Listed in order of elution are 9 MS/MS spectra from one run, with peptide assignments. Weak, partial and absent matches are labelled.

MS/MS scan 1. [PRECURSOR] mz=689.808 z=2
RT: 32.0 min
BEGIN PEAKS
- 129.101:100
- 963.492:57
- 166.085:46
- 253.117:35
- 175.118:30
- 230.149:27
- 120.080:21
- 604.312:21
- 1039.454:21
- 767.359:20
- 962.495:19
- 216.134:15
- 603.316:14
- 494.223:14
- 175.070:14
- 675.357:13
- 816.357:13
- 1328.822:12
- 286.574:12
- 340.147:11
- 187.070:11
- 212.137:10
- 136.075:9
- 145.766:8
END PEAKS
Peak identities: no ion series assigned
Top hit: none found
Measured neutral mass: 1377.601 Da

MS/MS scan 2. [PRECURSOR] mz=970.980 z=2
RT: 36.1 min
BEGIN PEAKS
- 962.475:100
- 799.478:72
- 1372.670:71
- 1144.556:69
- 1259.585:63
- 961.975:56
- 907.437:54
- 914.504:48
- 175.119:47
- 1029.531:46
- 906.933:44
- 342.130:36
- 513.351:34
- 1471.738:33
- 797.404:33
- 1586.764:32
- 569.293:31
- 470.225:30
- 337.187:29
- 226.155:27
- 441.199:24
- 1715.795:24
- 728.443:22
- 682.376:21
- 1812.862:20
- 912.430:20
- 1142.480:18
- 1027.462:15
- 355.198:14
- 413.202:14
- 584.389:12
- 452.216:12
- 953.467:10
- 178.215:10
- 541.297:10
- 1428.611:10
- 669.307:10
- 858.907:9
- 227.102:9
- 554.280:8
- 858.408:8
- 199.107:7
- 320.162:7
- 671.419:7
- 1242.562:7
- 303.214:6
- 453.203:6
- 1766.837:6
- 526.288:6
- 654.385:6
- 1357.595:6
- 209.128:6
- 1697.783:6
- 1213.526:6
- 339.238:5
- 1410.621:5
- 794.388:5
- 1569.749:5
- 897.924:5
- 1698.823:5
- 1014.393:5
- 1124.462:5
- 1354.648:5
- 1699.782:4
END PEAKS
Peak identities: no ion series assigned
Top hit: none found
Measured neutral mass: 1939.945 Da

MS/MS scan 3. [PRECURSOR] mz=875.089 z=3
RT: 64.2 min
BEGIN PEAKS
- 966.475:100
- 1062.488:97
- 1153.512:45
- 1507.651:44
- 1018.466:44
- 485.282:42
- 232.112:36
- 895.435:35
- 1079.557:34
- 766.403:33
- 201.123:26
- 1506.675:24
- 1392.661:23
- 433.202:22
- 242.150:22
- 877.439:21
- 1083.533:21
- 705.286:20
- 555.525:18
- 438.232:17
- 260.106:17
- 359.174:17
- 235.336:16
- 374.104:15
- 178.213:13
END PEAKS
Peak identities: no ion series assigned
Top hit: none found
Measured neutral mass: 2622.245 Da

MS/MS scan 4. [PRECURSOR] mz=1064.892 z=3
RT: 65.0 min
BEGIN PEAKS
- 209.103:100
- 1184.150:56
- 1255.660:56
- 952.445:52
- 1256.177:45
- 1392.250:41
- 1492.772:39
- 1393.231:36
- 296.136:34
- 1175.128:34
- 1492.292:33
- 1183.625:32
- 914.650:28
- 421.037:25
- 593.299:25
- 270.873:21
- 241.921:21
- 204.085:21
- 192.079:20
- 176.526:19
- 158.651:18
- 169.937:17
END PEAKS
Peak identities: no ion series assigned
Top hit: not identified
Measured neutral mass: 3191.654 Da

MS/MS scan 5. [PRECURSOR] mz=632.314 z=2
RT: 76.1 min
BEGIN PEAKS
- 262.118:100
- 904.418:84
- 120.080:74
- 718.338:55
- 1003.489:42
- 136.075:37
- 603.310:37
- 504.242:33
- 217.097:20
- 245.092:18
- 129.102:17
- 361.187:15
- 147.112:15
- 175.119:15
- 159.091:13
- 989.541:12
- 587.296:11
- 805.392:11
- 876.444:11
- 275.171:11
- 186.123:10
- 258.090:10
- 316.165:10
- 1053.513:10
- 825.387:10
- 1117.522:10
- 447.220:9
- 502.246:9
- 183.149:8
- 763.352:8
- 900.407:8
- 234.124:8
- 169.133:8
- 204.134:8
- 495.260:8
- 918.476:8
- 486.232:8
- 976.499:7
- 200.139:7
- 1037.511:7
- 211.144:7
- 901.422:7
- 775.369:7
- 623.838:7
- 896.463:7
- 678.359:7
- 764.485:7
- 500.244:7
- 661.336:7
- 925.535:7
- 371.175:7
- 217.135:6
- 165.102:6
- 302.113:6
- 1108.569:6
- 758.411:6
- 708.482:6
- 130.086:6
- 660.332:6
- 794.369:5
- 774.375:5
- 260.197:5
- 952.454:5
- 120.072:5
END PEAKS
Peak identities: no ion series assigned
Top hit: none found
Measured neutral mass: 1262.613 Da
Seems to contain ions of: FNVWDVGGQDK (2+, m/z 632.80): y1 147.112, b2 262.118, b3 361.187, y4 447.220, y5 504.242, y6 603.310, y7 718.338, y8 904.418, y9 1003.489, y10 1117.522

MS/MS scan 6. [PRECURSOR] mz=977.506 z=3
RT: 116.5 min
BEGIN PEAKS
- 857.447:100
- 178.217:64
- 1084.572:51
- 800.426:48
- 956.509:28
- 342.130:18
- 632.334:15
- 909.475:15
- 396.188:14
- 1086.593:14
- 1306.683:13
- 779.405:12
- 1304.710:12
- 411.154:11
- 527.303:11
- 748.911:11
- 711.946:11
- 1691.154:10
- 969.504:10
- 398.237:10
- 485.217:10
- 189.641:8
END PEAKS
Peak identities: no ion series assigned
Top hit: none found
Measured neutral mass: 2929.496 Da
Seems to contain ions of: GLGGLQPAQSPPLSPEDSLGAVGPASLEQR (3+, m/z 976.84): b5 398.237, y5 632.334, y7 800.426, y8 857.447, b10 909.475, y9 956.509, y11 1084.572

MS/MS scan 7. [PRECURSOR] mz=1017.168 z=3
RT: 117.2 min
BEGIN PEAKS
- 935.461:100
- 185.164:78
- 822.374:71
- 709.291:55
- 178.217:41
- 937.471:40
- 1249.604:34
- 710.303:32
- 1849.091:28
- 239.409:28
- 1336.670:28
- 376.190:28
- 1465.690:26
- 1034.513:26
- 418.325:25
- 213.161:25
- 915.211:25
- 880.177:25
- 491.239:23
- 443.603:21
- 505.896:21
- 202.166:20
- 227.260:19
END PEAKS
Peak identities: no ion series assigned
Top hit: unassigned
Measured neutral mass: 3048.482 Da

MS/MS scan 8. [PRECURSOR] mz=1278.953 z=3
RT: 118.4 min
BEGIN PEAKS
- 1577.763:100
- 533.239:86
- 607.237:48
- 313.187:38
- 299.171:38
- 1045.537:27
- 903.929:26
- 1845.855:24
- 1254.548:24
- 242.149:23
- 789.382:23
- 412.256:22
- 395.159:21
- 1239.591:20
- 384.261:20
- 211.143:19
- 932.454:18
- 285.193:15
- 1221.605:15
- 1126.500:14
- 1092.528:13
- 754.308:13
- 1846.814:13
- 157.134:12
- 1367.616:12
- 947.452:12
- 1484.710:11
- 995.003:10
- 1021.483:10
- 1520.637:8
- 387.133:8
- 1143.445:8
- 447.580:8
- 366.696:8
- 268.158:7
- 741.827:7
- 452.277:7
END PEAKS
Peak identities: no ion series assigned
Top hit: no reliable match
Measured neutral mass: 3833.837 Da

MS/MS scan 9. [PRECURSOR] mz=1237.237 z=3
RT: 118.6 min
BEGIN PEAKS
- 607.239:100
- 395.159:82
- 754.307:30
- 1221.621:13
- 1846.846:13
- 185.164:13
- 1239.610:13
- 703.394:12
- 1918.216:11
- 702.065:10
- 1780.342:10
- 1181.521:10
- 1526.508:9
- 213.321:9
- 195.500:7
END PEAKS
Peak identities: no ion series assigned
Top hit: no confident match
Measured neutral mass: 3708.689 Da

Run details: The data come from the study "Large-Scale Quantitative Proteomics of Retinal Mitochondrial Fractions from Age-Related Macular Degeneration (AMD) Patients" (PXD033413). Origin (species): Homo sapiens. Conditions of this sample: material: retinal pigment epithelium, organelle-enriched fraction; clinical group: early AMD (Minnesota Grading System stage 2). The enzyme used for digestion was trypsin. Acquisition instrument: Orbitrap Fusion Lumos.